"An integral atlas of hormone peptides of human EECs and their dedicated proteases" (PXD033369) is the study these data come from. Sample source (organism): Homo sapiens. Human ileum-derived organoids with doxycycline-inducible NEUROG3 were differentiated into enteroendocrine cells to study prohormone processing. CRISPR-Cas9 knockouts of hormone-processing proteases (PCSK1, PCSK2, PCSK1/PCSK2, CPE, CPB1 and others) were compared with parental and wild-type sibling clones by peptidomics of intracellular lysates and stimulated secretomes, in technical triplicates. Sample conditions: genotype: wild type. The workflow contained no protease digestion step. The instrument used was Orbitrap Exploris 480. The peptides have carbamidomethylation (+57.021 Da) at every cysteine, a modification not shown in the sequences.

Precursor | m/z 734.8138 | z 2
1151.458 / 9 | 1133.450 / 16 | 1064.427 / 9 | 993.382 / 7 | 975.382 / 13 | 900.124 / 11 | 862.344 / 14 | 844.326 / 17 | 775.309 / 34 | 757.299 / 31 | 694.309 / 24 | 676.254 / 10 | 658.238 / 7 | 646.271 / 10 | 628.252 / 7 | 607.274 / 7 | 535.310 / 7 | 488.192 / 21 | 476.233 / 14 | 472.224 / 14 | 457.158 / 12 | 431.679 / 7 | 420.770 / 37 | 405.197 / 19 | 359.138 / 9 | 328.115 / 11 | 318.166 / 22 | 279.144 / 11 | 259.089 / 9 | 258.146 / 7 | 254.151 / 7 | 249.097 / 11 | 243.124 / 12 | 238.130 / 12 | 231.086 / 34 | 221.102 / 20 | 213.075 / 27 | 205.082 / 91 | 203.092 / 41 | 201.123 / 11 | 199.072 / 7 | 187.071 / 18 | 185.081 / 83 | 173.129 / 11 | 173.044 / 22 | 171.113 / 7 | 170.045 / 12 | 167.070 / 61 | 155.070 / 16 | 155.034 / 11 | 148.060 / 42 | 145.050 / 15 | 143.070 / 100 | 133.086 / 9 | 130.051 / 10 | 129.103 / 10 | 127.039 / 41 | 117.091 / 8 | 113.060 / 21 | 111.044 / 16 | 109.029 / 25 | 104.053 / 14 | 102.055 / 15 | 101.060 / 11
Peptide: ESEESNVSMASLGE
Confidence: almost certain
Modifications: none; Error: +6.5 ppm; Taxon: Homo sapiens
Peak labels: 102.055 a1, 104.053 Imm-M, 130.051 y1-H2O, 148.060 y1, 187.071 y2-H2O, 199.072 b2-H2O, 205.082 y2, 258.146 int(SLG), 318.166 y3, 328.115 b3-H2O, 405.197 y4, 457.158 b4-H2O, 476.233 y5, 607.274 y6, 658.238 b6-H2O, 694.309 y7, 757.299 b7-H2O, 775.309 b7, 844.326 b8-H2O, 862.344 b8, 975.382 b9-H2O, 993.382 b9, 1064.427 b10, 1133.450 b11-H2O, 1151.458 b11